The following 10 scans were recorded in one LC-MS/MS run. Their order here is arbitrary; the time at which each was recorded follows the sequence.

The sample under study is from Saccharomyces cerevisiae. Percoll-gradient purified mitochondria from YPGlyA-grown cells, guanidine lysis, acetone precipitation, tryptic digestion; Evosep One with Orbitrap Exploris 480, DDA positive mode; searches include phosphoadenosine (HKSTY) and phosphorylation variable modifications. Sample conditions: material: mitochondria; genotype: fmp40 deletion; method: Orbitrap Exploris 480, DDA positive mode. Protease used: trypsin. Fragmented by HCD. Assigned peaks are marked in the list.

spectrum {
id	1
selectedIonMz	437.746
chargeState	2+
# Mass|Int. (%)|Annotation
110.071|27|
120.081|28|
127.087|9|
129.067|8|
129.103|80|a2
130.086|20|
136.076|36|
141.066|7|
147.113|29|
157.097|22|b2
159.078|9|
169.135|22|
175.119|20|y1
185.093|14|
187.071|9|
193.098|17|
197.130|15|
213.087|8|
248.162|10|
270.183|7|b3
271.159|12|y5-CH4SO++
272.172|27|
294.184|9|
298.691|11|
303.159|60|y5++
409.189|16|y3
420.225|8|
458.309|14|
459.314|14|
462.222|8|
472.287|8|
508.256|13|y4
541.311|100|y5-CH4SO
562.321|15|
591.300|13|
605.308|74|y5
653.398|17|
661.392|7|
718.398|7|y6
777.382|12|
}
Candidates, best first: {"GVLPVSM[Oxidation]R": "confident, 99%"}
Elution time: 22.2 minutes

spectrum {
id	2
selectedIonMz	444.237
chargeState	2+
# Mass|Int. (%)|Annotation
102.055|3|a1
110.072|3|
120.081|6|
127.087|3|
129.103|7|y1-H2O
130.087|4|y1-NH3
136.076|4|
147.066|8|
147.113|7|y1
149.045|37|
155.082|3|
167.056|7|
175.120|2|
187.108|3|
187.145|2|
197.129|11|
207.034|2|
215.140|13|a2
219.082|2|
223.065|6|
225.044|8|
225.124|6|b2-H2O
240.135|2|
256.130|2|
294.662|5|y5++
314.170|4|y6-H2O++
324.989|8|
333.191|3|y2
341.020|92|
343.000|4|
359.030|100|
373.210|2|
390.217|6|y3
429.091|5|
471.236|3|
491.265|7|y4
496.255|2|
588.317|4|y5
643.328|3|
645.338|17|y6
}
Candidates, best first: {"ELGPTGWK": "confident, 99%"}
Elution time: 32.2 minutes

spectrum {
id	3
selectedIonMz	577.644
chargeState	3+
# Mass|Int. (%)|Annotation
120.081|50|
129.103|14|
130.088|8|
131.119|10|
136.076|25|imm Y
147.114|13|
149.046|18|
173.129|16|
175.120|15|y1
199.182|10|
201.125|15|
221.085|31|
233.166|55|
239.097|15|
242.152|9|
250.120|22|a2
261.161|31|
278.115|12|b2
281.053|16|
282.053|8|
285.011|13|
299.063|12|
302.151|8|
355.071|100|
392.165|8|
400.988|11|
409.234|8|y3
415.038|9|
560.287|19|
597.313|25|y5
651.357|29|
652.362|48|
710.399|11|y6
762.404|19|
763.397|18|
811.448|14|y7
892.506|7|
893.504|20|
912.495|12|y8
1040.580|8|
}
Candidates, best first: {"NYDILSLTTISTPHR": "confident, 99%"}
Elution time: 61.0 minutes

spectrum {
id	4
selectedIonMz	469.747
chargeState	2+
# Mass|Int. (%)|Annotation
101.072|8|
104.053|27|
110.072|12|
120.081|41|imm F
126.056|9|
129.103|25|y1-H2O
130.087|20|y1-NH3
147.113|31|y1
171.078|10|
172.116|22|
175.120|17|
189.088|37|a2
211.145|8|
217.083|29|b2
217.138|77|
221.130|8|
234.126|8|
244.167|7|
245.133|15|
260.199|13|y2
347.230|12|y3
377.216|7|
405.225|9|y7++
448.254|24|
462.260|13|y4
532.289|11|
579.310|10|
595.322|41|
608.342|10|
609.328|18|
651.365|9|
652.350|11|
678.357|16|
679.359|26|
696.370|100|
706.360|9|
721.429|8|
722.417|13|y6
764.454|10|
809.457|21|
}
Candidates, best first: {"[Acetyl]-SSFIDSIK": "confident, 98%"}
Elution time: 36.4 minutes

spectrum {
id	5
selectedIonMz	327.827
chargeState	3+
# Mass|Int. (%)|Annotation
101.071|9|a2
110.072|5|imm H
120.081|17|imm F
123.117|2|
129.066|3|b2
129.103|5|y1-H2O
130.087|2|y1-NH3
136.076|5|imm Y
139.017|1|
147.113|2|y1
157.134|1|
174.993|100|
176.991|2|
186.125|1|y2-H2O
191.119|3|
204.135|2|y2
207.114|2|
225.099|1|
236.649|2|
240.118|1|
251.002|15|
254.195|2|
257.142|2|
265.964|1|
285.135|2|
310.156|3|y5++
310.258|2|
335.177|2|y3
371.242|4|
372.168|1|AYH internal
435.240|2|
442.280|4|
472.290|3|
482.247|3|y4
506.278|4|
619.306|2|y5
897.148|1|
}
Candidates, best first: {"GAAYHFMGK": "confident, 99%"}
Elution time: 21.4 minutes

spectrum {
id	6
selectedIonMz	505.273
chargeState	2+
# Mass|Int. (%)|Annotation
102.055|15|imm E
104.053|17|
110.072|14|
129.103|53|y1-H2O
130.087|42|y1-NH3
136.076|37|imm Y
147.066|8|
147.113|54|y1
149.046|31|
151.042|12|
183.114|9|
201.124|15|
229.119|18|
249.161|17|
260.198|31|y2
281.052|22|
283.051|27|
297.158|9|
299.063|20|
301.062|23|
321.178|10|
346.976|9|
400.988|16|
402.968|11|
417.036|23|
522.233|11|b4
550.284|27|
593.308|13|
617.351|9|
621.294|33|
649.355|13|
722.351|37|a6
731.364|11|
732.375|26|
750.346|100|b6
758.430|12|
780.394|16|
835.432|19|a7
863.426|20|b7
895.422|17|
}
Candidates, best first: {"SRDYVELK": "fairly confident, 95%"}
Looks chimeric with: LDMVTQSSK (2+, m/z 504.76): 229.119 b2; 321.178 y3; 550.284 y5; 649.355 y6; 780.394 y7; 895.422 y8
Elution time: 15.6 minutes

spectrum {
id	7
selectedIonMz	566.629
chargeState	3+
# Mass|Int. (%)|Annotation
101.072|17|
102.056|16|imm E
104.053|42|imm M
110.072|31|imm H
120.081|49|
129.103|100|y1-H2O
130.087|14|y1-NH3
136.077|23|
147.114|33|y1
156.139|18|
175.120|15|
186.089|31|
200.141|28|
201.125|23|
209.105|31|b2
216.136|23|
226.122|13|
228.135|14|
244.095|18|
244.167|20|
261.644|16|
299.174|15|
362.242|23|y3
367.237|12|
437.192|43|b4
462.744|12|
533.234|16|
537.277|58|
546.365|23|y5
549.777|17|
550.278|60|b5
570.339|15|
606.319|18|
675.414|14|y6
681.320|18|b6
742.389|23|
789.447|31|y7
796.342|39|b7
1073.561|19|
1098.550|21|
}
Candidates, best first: {"AHNNIMDINEAISKK": "confident, 99%"}
Elution time: 29.9 minutes

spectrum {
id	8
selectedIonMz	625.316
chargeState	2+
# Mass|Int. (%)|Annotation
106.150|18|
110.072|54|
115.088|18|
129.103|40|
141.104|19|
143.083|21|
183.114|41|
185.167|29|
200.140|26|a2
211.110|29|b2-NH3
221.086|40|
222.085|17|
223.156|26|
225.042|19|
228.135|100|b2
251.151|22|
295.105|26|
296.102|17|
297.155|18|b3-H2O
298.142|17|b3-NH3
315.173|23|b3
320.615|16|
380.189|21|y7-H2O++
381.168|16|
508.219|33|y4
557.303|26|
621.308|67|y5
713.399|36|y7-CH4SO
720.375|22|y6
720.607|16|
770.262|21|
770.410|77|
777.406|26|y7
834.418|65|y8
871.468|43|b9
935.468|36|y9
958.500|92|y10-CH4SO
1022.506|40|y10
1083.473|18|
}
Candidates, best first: {"LNSTGGVIEGM[Oxidation]R": "confident, 99%"}
Elution time: 16.9 minutes

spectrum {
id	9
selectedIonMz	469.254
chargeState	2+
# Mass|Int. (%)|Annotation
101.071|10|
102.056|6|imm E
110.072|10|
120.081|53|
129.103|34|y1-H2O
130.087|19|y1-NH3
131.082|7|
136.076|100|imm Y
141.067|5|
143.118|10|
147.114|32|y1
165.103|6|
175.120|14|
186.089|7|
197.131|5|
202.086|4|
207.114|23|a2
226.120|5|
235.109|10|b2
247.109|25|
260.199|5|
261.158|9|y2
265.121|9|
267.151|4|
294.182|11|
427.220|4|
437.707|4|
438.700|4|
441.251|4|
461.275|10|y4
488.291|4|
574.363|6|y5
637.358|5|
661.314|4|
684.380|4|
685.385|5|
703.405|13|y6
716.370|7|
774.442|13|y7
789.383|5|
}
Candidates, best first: {"YAEISLNK": "confident, 99%"}
Elution time: 26.1 minutes

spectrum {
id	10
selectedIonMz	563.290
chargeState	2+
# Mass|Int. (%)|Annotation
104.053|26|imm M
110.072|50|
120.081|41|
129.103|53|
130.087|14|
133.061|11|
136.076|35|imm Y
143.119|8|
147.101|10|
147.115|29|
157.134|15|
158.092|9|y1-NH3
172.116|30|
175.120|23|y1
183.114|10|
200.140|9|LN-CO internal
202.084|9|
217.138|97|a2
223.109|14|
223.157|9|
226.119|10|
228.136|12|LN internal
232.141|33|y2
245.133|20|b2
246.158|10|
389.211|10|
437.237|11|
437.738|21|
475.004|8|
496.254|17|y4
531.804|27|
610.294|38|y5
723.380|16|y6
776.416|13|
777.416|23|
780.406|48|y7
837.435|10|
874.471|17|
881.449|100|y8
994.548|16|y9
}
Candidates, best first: {"MLTGLNYTGR": "confident, 99%"}
Elution time: 37.0 minutes